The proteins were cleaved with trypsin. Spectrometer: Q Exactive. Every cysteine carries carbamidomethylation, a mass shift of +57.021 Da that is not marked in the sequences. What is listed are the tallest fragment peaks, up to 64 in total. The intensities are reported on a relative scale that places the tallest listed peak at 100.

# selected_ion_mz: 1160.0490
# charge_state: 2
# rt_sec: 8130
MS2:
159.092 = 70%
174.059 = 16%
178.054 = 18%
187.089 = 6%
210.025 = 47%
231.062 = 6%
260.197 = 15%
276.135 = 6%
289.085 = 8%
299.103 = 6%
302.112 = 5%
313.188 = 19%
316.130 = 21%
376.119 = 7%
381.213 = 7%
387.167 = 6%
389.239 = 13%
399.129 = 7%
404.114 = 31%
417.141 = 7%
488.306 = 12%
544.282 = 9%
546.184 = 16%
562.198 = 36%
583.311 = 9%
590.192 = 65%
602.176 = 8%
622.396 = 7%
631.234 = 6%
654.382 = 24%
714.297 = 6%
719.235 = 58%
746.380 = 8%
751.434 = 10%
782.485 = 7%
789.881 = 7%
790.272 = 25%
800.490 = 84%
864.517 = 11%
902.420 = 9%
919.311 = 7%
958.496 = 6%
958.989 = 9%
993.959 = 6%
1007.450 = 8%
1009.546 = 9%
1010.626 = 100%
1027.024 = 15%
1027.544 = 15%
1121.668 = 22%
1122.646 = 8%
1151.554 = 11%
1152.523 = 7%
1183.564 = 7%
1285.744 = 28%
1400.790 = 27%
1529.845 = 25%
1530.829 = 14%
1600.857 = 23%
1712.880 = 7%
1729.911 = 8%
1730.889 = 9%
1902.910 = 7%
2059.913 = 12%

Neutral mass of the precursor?
2318.083 Da, which is the difference m/z − 1.00728 multiplied by 2.

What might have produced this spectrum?
1. (ac)-MDDWEAEDFQPLPSKVELK, probability 99%

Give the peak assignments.
imm(W) = 159.092 | b1 = 174.059 | DD internal = 231.062 | y2 = 260.197 | FQ internal = 276.135 | b2 = 289.085 | DW internal = 302.112 | PSK internal = 313.188 | WE internal = 316.130 | a3 = 376.119 | WEA internal = 387.167 | y3 = 389.239 | b3 = 404.114 | DDW internal = 417.141 | y4 = 488.306 | DDWE internal = 546.184 | a4 = 562.198 | b4 = 590.192 | PLPSKV internal = 622.396 | PSKVEL internal = 654.382 | b5 = 719.235 | y7-H2O = 782.485 | b6 = 790.272 | y7 = 800.490 | b7 = 919.311 | y16++ = 958.496 | y9 = 1010.626 | y10-NH3 = 1121.668 | y11 = 1285.744 | y12 = 1400.790 | y14 = 1600.857 | y15-NH3 = 1712.880 | y15 = 1729.911 | b17 = 2059.913

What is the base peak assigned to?
m/z 1010.626 is assigned as y9, that is, the last 9 residues (PLPSKVELK), charge 1+.

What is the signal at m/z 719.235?
m/z 719.235 is identified as b5, representing the first 5 residues (MDDWE), charge 1+.

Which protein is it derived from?
Eukaryotic translation initiation factor 3 subunit J (AN1_LOCUS23888, A0A654G5P2), residues 1 to 19 (shared; other genes: 1).

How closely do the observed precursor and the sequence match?
Theoretical m/z 1160.0461; mass error +2.5 ppm.